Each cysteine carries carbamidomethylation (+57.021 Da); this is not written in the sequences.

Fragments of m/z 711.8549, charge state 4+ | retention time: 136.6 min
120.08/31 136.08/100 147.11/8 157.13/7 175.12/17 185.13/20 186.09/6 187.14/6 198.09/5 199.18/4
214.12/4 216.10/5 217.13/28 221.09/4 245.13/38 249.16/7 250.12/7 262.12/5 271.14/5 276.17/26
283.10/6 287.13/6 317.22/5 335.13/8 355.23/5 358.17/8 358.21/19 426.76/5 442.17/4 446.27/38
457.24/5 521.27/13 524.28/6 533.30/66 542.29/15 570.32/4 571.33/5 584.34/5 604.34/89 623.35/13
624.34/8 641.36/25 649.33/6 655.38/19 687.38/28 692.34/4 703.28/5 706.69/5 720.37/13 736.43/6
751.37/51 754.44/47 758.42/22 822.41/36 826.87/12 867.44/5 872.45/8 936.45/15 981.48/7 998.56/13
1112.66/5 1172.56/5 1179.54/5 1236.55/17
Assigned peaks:
- y1 +R, 175.12
- y2 +T, 276.17
- y4 +GI, 446.27
- y5 +S, 533.30
- y6 +A, 604.34
- y7 +M[+15.9949], 751.37
- y8 +A, 822.41
- y9 +N, 936.45
- y11 +DQ, 1179.54
- y12 +G, 1236.55
- b2 +LA, 185.13
- b6, 584.34
- b7 +A, 655.38
- b8 +V, 754.44
- b10 +PF, 998.56
- y7-CH4SO, 687.38
- y8-CH4SO, 758.42
- y9-CH4SO, 872.45
- y12-CH4SO, 1172.56
- b8-H2O, 736.43
- a2, 157.13
- int(NA), 186.09
- int(SQ-H2O), 198.09
- int(SQ), 216.10
- int(PF-CO), 217.13
- int(YG), 221.09
- int(PF), 245.13
- int(QAA), 271.14
- int(SQA), 287.13
- int(YGN), 335.13
- int(SQAA), 358.17
- int(PFI), 358.21
- int(PFIY), 521.27
- int(PFIYGN), 692.34
- Imm-F, 120.08
- Imm-Y, 136.08
First choice: LAISQAAVPFIYGNYGDQNAM[+15.9949]ASGITR
Confidence in the match: 99%
Mods: oxidation on M21
Theoretical neutral mass: 2843.3912 Da
Precursor mass error: -0.3 ppm
Bond coverage: 15 of 26

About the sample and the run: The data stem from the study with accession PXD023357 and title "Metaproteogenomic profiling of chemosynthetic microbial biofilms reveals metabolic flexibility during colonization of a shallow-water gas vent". Conditions of this sample: organism: microbial mat metagenome (Epsilon- and Gammaproteobacteria); material: filamentous microbial biofilm; setting: shallow-water marine gas vent, about 3 m depth; extract: total protein, Laemmli buffer and urea, in-gel trypsin digest; method: label-free nanoLC-MS/MS, C18, Q Exactive HF, data-dependent acquisition. The peptides result from digestion with trypsin.